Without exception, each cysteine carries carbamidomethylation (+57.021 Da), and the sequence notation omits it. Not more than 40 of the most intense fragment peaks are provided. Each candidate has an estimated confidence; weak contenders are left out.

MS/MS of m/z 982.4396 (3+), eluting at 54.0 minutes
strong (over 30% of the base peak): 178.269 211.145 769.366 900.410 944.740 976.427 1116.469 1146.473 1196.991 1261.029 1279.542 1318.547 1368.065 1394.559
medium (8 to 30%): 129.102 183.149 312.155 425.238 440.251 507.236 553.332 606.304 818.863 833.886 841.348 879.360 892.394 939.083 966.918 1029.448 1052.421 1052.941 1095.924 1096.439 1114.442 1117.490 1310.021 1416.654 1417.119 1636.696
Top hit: LPVDKTTSCCFGGKDYSEMYVTCAR
P(correct): 90%
Mods: only the fixed ones; Chemical formula: C124H193N33O42S4; Calculated monoisotopic mass: 2944.2864 Da; Intensity explained: 82%; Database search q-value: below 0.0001; Source protein: Regucalcin (Rgn, Q64374); Species: Mus musculus
Peak annotations: {"183.149": "a2", "211.145": "b2", "312.155": "int(PVD)", "425.238": "b4", "440.251": "int(PVDK)", "507.236": "y4", "553.332": "b5", "606.304": "y5", "769.366": "y6", "818.863": "y14^2", "833.886": "b15^2", "892.394": "y15^2", "900.410": "y7", "944.740": "y24^3", "976.427": "parent-H2O^3", "1029.448": "y8", "1052.421": "y17^2", "1095.924": "y18^2", "1116.469": "y9", "1146.473": "y19^2", "1196.991": "y20^2", "1261.029": "y21^2", "1279.542": "y10", "1310.021": "y22-NH3^2", "1318.547": "y22^2", "1368.065": "y23^2", "1394.559": "y11", "1636.696": "y14"}

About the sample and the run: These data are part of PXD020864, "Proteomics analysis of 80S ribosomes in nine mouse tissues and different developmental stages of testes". Taxonomy: Mus musculus. Sample conditions: material: liver; time: adult; extract: 80S ribosome (monosome) proteins. Digestion of the proteins employed trypsin. These are HCD spectra acquired on Orbitrap Fusion Lumos.